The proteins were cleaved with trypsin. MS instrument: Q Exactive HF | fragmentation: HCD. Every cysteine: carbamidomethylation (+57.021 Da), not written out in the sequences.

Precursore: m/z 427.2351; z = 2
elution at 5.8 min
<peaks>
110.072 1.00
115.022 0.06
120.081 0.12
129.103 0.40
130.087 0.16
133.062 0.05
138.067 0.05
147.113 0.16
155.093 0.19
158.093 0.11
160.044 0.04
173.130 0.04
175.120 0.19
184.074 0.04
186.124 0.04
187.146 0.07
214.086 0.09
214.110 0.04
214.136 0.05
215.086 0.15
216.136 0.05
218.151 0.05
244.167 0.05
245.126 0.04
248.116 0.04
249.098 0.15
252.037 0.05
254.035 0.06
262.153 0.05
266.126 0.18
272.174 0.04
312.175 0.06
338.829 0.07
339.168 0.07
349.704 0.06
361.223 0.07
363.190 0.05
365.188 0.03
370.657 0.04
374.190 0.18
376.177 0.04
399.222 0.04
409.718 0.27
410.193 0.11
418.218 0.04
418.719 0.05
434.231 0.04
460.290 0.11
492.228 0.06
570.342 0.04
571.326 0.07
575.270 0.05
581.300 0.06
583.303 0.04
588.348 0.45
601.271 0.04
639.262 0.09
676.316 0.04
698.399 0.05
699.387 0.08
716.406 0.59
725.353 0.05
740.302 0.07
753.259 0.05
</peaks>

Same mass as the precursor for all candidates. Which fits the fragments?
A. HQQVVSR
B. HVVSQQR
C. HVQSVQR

A
The counts of b and y ions that match are 7 for A, 2 for B and 3 for C.

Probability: 99%
Ion assignments: imm. H at 110.072, y6+ at 716.406, y5+ at 588.348, y1+ at 175.120, b2+ at 266.126, b2-NH3+ at 249.098, y4+ at 460.290, y1-NH3+ at 158.093, y6-NH3+ at 699.387, y3+ at 361.223, y5-NH3+ at 571.326, y6-H2O++ at 349.704, y2+ at 262.153, p-NH3++ at 418.719, y6-H2O+ at 698.399, b3-H2O+ at 376.177, b2-H2O+ at 248.116, y5-H2O+ at 570.342, y2-NH3+ at 245.126